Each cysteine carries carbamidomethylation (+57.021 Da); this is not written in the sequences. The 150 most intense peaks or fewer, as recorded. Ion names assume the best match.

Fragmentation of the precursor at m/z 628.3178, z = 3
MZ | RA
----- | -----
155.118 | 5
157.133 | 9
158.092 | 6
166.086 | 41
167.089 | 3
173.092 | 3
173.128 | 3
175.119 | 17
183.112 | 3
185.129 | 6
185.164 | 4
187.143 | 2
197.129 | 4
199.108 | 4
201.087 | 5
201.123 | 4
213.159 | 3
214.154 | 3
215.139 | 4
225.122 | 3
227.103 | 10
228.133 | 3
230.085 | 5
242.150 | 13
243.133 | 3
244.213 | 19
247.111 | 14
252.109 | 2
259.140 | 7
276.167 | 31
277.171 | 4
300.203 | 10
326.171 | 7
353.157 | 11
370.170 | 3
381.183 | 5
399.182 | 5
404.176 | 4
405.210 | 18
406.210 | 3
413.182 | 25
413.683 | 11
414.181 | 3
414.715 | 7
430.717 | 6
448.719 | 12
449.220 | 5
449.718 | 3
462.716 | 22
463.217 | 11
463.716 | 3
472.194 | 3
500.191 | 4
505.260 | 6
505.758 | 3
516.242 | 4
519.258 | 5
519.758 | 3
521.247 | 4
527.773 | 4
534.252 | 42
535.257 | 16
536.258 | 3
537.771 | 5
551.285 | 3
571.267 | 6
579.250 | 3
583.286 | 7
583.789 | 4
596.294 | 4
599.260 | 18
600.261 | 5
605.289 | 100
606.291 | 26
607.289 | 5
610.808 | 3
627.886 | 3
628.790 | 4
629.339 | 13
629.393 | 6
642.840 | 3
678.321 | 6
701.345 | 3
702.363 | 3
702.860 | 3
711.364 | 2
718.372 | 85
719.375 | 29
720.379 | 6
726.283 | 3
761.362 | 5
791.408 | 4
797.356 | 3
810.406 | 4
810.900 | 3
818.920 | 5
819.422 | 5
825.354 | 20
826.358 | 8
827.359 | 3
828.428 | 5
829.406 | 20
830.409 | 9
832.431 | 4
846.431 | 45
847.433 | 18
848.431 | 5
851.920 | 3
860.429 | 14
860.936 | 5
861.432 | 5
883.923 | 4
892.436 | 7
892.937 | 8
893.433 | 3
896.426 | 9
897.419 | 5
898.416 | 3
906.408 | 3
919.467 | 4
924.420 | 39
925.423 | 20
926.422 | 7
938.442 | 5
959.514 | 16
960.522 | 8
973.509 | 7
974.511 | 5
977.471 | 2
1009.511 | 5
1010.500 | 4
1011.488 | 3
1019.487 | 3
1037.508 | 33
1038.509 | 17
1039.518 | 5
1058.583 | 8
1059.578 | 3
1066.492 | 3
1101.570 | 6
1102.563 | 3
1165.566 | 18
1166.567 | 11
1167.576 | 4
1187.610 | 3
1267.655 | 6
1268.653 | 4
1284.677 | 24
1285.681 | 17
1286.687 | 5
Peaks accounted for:
int LA-CO 157.133
y1-NH3 158.092
int AE-CO 173.092
y1 175.119
b2-CH4SO 183.112
int LA 185.129
int VL-CO 185.164
int PE-CO 199.108
int AE 201.087
int VL 213.159
int LQ-CO 214.154
int PE 227.103
int LQ 242.150
b2 247.111
int NH 252.109
y2-NH3 259.140
y2 276.167
y2 isotope 277.171
int PEV 326.171
int TNH 353.157
b7-H2O++ 404.176
y3 405.210
y3 isotope 406.210
b7++ 413.182
b7++ isotope 413.683
b7++ 2nd isotope 414.181
y7-H2O++ 414.715
b8++ 462.716
b8++ isotope 463.217
b8++ 2nd isotope 463.716
int M(ox)TNH 500.191
y4-H2O 516.242
b9++ 519.258
b9++ isotope 519.758
y4 534.252
y4 isotope 535.257
y4 2nd isotope 536.258
a5 571.267
b10++ 583.286
b10++ isotope 583.789
b5 599.260
b5 isotope 600.261
y5 605.289
y5 isotope 606.291
y5 2nd isotope 607.289
y11++ 642.840
y6-NH3 701.345
y12-H2O++ 702.363
y12-H2O++ isotope 702.860
y6 718.372
y6 isotope 719.375
y6 2nd isotope 720.379
b7-CH4SO 761.362
a7 797.356
y14-NH3++ 810.406
y14++ 818.920
y14++ isotope 819.422
b7 825.354
b7 isotope 826.358
b7 2nd isotope 827.359
y7-H2O 828.428
y7-NH3 829.406
y7-NH3 isotope 830.409
y7 846.431
y7 isotope 847.433
y7 2nd isotope 848.431
b8-CH4SO 860.429
b8-CH4SO isotope 861.432
y15-NH3++ 883.923
y15++ 892.436
y15++ isotope 892.937
y15++ 2nd isotope 893.433
a8 896.426
b8-H2O 906.408
b8 924.420
b8 isotope 925.423
b8 2nd isotope 926.422
y8 959.514
y8 isotope 960.522
b9-CH4SO 973.509
b9-CH4SO isotope 974.511
a9 1009.511
b9 1037.508
b9 isotope 1038.509
b9 2nd isotope 1039.518
y9 1058.583
y9 isotope 1059.578
b10-CH4SO 1101.570
b10 1165.566
b10 isotope 1166.567
b10 2nd isotope 1167.576
y11-NH3 1267.655
y11-NH3 isotope 1268.653
y11 1284.677
b12-CH4SO 1285.681
b12-CH4SO isotope 1286.687
Possible identities: {"VM(ox)TNHPEVLQLAEETR": "99%"}
Chemical formula: C79H131N23O28S | Monoisotopic mass: 1881.9255 Da | Mass error: +3.2 ppm | Explained intensity: 80% | Neutral mass: 1881.932 Da

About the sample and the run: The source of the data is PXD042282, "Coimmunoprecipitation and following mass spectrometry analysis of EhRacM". The sample comes from Entamoeba histolytica HM-1:IMSS. DSP crosslinking, anti-HA agarose immunoprecipitation, HA-peptide elution; SP3 cleanup, reduction/alkylation, on-bead trypsin digestion; nanoLC C18 reverse-phase, Orbitrap Fusion Lumos DDA with HCD; Mascot/Scaffold search. Sample conditions: strain: HM-1:IMSS; material: trophozoites; genotype: HA-EhRacM overexpression; treatment: DSP crosslinking; medium: BIS medium; extract: anti-HA co-immunoprecipitation eluate. Protease for the digest: trypsin. Instrument for these spectra: Orbitrap Fusion Lumos.